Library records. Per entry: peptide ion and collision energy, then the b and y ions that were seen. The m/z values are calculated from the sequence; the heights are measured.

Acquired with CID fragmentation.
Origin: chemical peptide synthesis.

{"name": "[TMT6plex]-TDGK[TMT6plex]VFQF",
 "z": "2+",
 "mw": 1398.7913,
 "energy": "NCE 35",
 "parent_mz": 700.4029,
 "peaks": [[331.218,0.06,"b1"],[430.766,0.03,"b4^2"],[446.245,0.87,"b2"],[480.300,0.08,"b5^2"],[535.298,0.02,"y7^2"],[540.282,0.06,"y4"],[553.834,0.15,"b6^2"],[617.863,0.36,"b7^2"],[897.540,0.01,"y5"],[954.561,1.00,"y6"],[959.593,0.02,"b5"],[1069.588,0.10,"y7"],[1106.661,0.02,"b6"]]}

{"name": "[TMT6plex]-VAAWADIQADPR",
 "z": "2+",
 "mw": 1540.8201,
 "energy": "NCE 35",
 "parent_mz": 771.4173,
 "peaks": [[272.172,0.53,"y2"],[329.239,0.04,"b1"],[400.276,0.03,"b2"],[471.313,0.05,"b3"],[586.294,0.02,"y5"],[607.302,0.01,"y11^2"],[657.392,0.04,"b4"],[699.378,0.13,"y6"],[728.429,0.05,"b5"],[814.405,0.01,"y7"],[843.456,0.20,"b6"],[885.442,0.03,"y8"],[956.540,0.07,"b7"],[1071.522,0.03,"y9"],[1084.599,0.03,"b8"],[1142.559,0.02,"y10"],[1155.636,0.02,"b9"],[1213.596,0.03,"y11"],[1270.663,1.00,"b10"]]}

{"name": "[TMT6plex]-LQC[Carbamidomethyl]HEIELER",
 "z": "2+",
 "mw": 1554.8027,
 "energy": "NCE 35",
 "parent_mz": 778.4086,
 "peaks": [[304.162,0.03,"y2"],[343.254,0.41,"b1"],[417.246,0.53,"y3"],[449.226,0.50,"b5^2"],[463.241,0.01,"y7^2"],[471.313,0.36,"b2"],[505.768,0.30,"b6^2"],[546.288,0.20,"y4"],[570.289,1.00,"b7^2"],[607.285,0.03,"y9^2"],[626.831,0.36,"b8^2"],[631.344,0.26,"b3"],[659.372,0.77,"y5"],[691.353,0.49,"b9^2"],[768.402,0.22,"b4"],[788.415,0.16,"y6"],[897.445,0.86,"b5"],[925.474,0.38,"y7"],[1010.529,0.31,"b6"],[1085.504,0.42,"y8"],[1139.572,0.81,"b7"],[1213.563,0.64,"y9"],[1252.656,0.17,"b8"],[1381.698,0.74,"b9"]]}

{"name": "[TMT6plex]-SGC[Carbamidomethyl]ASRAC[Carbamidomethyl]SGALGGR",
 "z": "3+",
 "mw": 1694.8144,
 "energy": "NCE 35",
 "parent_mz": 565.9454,
 "peaks": [[175.119,0.05,"y1"],[289.162,0.03,"y3"],[317.202,0.02,"b1"],[374.224,0.02,"b2"],[389.187,0.02,"y8^2"],[402.246,0.03,"y4"],[424.716,0.12,"b6^2"],[460.234,0.07,"b7^2"],[473.283,0.05,"y5"],[502.756,0.08,"y10^2"],[530.305,1.00,"y6"],[534.254,0.20,"b3"],[540.250,0.14,"b8^2"],[546.272,0.22,"y11^2"],[581.791,0.02,"y12^2"],[583.766,0.02,"b9^2"],[605.291,0.08,"b4"],[612.277,0.07,"b10^2"],[617.337,0.12,"y7"],[647.795,0.17,"b11^2"],[661.806,0.03,"y13^2"],[690.317,0.14,"y14^2"],[692.323,0.03,"b5"],[704.337,0.24,"b12^2"],[732.848,0.14,"b13^2"],[761.359,0.36,"b14^2"],[777.367,0.08,"y8"],[848.425,0.10,"b6"]]}

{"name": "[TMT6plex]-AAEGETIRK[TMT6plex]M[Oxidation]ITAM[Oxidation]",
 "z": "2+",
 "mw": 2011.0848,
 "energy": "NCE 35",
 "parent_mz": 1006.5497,
 "peaks": [[501.287,0.29,"b3"],[687.351,0.29,"b5"],[756.410,0.43,"y11^2"],[781.442,0.29,"b10^2"],[837.984,0.43,"b11^2"],[856.450,0.29,"y13^2"],[888.508,0.57,"b12^2"],[901.483,0.14,"b7"],[924.027,1.00,"b13^2"]]}

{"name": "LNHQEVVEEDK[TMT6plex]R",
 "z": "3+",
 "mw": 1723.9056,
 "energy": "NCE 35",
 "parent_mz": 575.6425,
 "peaks": [[228.134,0.02,"b2"],[266.692,0.88,"y2^2"],[324.206,0.08,"y3^2"],[365.193,0.10,"b3"],[388.727,0.18,"y4^2"],[453.248,0.04,"y5^2"],[493.252,0.08,"b4"],[502.782,0.16,"y6^2"],[532.377,0.27,"y2"],[539.762,0.04,"b9^2"],[552.317,0.22,"y7^2"],[616.838,0.31,"y8^2"],[622.294,0.02,"b5"],[680.867,1.00,"y9^2"],[721.363,0.04,"b6"],[749.397,0.63,"y10^2"],[775.904,0.04,"b11^2"],[776.446,0.04,"y4"],[806.418,0.04,"y11^2"],[820.431,0.02,"b7"],[949.474,0.02,"b8"],[1193.543,0.06,"b10"]]}

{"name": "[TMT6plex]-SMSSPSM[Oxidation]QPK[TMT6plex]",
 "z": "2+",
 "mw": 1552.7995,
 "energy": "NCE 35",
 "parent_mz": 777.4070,
 "peaks": [[473.328,1.00,"y2"],[535.275,0.25,"b3"],[622.307,0.75,"b4"],[748.422,0.25,"y4"],[932.507,0.75,"y6"],[1081.486,0.50,"b8"]]}